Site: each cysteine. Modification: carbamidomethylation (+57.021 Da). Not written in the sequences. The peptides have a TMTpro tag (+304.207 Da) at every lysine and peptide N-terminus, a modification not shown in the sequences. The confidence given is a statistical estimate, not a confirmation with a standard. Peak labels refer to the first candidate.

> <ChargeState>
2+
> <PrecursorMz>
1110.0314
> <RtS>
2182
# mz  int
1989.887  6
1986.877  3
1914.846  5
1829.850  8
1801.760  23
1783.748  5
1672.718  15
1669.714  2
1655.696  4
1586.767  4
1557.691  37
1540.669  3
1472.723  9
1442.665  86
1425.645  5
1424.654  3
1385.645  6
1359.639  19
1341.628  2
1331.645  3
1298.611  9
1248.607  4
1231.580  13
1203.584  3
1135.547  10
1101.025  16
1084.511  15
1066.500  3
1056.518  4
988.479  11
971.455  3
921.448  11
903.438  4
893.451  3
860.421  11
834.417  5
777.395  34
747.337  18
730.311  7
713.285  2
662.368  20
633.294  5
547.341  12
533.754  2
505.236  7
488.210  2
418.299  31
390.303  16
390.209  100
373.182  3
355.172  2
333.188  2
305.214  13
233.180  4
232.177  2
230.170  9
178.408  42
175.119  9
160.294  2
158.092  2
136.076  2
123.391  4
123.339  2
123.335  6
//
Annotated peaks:
y1: 175.12
y3: 333.19
y4: 390.21
y5: 505.24
y6: 633.29
y7: 747.34
y8: 860.42
y9: 988.48
y10: 1135.55
y11: 1298.61
y12: 1385.65
y13: 1442.67
y14: 1557.69
y15: 1672.72
y16: 1801.76
b1: 418.30
b2: 547.34
b3: 662.37
b4: 777.40
b5: 834.42
b6: 921.45
b7: 1084.51
b8: 1231.58
b9: 1359.64
b10: 1472.72
b11: 1586.77
b13: 1829.85
y1-NH3: 158.09
y4-NH3: 373.18
y5-NH3: 488.21
y7-NH3: 730.31
y9-NH3: 971.46
y13-H2O: 1424.65
y13-NH3: 1425.65
y14-NH3: 1540.67
y15-NH3: 1655.70
y16-H2O: 1783.75
b6-H2O: 903.44
b7-H2O: 1066.50
b9-H2O: 1341.63
a1: 390.30
a6: 893.45
a7: 1056.52
a8: 1203.58
a9: 1331.65
prec-H2O 2+: 1101.03
Imm-Y: 136.08
tag ion: 305.21
What it could be:
1. IEDDGSYFQINQDGGTR, confident
Formula: C88[13C]7H144N24[15N]2O35
Error: +0.9 ppm
Share of listed intensity explained: 87%
Bonds covered: 15 of 16
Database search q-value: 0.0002
Source protein: Cytosolic iron-sulfur assembly component 3 (CIAO3, Q9H6Q4)
Residues whose order the peaks leave open: G15-T16

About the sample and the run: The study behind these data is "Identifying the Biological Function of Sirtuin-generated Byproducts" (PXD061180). Organism: Homo sapiens. Sample conditions: strain: HCT116; material: cell lysate; extract: soluble fraction after 48-58 °C heat gradient; multiplexed treatments: water control, O-acetyl-ADP-ribose, ADP-ribose, nicotinamide, NAD, AMP (1 mM each). Proteolytic enzyme: trypsin. The mass spectrometer used was Orbitrap Fusion Lumos, with HCD as the fragmentation method.